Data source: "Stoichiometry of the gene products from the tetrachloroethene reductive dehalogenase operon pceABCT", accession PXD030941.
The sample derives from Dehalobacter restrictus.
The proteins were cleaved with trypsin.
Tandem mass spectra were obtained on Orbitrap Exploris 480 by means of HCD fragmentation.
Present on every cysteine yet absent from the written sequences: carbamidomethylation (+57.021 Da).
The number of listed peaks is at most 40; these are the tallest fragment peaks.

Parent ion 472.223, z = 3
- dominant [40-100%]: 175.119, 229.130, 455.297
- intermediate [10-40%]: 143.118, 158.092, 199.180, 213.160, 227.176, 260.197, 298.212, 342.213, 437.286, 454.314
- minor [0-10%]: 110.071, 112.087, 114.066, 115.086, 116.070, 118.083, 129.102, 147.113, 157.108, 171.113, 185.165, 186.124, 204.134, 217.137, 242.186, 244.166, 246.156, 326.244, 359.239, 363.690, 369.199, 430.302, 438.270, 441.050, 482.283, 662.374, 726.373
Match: GLQEM[Oxidation]NPM[Oxidation]LGHR (prob. 0.90)
Mods: oxidation on M5 and oxidation on M8 | Theoretical neutral mass: 1413.6493 Da | Share of listed intensity explained: 33% | Backbone bonds with an ion: 5 of 11 | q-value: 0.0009 | Taxon: Dehalobacter restrictus
Peaks accounted for: 175.119 y_1, 369.199 y_3, 482.283 y_4, 726.373 y_6, 363.690 y_6^2+, 171.113 b_2, 157.108 y_1-H2O, 158.092 y_1-NH3, 662.374 y_6-CH4SO, 143.118 a_2, 110.071 imm. H, 112.087 imm. R-NH3